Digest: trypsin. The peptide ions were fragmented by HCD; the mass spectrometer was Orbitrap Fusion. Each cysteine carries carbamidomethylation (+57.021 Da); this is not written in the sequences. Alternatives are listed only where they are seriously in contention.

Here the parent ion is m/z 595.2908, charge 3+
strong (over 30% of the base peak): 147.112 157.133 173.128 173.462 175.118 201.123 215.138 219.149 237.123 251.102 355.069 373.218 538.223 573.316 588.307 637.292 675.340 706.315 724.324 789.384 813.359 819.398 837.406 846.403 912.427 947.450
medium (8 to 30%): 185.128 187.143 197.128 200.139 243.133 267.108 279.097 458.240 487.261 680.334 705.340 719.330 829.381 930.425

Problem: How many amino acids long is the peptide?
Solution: It contains 17 residues.

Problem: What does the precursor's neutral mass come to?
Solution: By the relation M = (m/z − 1.00728) × 3, M is 1782.851 Da.

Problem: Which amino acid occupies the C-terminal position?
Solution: R, that is, arginine.

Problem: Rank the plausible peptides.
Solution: HEGVDVSITGNSTNPTR (secure, 99%)

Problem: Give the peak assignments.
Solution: internal SI-CO at 173.128 | y1 at 175.118 | internal IT-CO at 187.143 | internal IT-H2O at 197.128 | internal SI at 201.123 | internal IT at 215.138 | b2 at 267.108 | y3 at 373.218 | y4 at 487.261 | b5 at 538.223 | y5 at 588.307 | b6 at 637.292 | y6 at 675.340 | b7 at 724.324 | y7 at 789.384 | b8-H2O at 819.398 | y8-NH3 at 829.381 | b8 at 837.406 | y8 at 846.403 | y9-NH3 at 930.425 | y9 at 947.450

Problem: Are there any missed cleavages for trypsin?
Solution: None were missed.